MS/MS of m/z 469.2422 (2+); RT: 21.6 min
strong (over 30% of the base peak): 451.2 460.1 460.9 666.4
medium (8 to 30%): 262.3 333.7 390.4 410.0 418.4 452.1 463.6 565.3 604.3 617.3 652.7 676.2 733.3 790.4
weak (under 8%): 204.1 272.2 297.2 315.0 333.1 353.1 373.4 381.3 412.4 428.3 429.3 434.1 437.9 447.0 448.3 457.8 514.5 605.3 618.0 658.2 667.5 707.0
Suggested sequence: TGLTM(+15.99)GVSR (confidence 0.98)
Chemical formula: C37H68N12O14S; Precursor error: -0.0 ppm; Share of listed intensity explained: 47%; Cleavages seen: 5 of 8; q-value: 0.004; Neutral mass: 936.470 Da
Matched peaks:
262.3	y2+
418.4	y4+
565.3	y5+
666.4	y6+
333.7	y6++
390.4	y7++
272.2	b3+
373.4	b4+
676.2	b7+
410.0	y8-H2O++
460.1	precursor-H2O++
667.5	y6+ isotope

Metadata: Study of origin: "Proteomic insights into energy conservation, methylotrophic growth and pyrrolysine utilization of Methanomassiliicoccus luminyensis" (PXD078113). Material from Methanomassiliicoccus luminyensis B10 was analysed. The protease used was trypsin. Data were collected with CID fragmentation on LTQ Orbitrap. Expect fragment mass errors of up to 0.5 m/z.